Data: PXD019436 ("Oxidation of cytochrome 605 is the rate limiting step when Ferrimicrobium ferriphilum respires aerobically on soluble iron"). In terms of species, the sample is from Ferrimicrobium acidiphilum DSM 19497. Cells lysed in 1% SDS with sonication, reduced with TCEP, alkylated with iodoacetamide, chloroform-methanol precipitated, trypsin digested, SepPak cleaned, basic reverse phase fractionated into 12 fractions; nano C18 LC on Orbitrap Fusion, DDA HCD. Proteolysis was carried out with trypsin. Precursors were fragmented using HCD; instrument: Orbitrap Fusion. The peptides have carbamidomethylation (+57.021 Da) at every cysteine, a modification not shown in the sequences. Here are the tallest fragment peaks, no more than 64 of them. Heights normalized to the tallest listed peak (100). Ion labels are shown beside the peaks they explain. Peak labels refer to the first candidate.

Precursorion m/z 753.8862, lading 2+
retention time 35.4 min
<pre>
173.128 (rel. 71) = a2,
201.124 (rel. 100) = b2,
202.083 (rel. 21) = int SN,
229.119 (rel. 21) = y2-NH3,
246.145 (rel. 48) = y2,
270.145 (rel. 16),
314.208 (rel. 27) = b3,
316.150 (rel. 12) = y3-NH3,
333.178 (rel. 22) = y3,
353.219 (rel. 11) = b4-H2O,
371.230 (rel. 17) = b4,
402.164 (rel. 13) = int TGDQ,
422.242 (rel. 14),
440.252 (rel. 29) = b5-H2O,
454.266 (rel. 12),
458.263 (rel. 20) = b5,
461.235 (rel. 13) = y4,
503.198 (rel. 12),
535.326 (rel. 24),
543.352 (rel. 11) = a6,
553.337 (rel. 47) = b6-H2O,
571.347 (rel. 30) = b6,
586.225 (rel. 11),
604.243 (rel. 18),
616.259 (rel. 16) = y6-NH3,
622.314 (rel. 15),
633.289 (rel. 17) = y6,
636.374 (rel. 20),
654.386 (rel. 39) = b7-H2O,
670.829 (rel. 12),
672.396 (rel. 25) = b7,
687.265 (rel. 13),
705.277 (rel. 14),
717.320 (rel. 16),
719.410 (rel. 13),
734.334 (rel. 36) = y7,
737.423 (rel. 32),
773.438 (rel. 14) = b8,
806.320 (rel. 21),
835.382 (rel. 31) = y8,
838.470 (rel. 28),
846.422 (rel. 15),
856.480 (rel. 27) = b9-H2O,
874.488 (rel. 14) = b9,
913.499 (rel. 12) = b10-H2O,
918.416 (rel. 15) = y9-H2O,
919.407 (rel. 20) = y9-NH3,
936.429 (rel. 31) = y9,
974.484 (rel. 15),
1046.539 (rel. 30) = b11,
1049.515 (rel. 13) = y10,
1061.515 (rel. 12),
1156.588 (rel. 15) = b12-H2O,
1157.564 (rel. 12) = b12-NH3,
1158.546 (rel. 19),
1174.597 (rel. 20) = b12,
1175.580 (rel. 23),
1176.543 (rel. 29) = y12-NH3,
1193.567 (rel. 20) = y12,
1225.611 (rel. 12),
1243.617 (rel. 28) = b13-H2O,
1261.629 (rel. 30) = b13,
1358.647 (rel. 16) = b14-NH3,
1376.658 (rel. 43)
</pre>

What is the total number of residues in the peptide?
The peptide has 15 residues.

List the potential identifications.
TVLGSLTTTGDQSNL (confident)

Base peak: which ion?
The signal at m/z 201.124 is annotated b2: the first 2 residues (TV), charge 1+.

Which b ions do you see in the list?
b2, b3, b4, b5, b6, b7, b8, b9, b11, b12 and b13.

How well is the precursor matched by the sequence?
Referenced to the computed m/z of 753.8859, the error is +0.4 ppm.